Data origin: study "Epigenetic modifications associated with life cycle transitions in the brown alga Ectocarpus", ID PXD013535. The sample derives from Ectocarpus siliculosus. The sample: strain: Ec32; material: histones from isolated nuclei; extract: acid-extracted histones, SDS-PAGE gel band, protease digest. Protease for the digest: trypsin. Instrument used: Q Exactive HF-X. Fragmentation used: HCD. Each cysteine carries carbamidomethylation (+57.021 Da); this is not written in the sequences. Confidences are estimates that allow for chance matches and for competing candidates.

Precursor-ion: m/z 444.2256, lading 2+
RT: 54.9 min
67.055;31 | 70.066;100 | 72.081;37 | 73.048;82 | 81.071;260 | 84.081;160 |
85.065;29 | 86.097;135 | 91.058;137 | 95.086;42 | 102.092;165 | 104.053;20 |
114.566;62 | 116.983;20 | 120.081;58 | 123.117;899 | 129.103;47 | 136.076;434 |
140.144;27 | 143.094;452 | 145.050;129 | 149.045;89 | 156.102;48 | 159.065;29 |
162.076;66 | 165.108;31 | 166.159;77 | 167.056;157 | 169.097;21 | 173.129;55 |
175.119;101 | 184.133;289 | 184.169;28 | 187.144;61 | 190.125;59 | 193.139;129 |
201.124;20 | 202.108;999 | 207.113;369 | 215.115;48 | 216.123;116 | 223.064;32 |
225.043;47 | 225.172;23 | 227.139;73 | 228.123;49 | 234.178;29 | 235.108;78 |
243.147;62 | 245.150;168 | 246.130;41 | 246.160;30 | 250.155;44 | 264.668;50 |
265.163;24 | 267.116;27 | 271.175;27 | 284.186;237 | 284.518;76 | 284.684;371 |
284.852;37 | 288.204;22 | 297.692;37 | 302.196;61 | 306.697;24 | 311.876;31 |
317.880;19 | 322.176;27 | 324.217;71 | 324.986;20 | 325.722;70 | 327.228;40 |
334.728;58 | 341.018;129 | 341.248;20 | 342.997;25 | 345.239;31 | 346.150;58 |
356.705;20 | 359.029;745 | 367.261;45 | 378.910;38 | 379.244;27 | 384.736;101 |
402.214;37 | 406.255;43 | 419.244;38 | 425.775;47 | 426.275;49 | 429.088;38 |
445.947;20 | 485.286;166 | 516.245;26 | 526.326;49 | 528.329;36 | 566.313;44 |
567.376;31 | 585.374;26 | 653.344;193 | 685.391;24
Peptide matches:
1. AYSFMLR (confident, 99%)
Calculated mass: 886.4371 Da
Mass error: -0.5 ppm
Matched intensity: 15%
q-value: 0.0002
Protein match: Uncharacterized protein (Esi_0346_0014, D7FYK3)
Residues: 69-75
Organism: Ectocarpus siliculosus
Precursor neutral mass: 886.437 Da
Order not shown by the fragments: A1-Y2
Peak assignments:
ion	m/z
immonium L/I	86.10
immonium M	104.05
immonium F	120.08
immonium Y	136.08
y1	175.12
a2	207.11
b2	235.11
y2-17	271.18
y2	288.20
y3-17	402.21
y3	419.24
y4	566.31
y5	653.34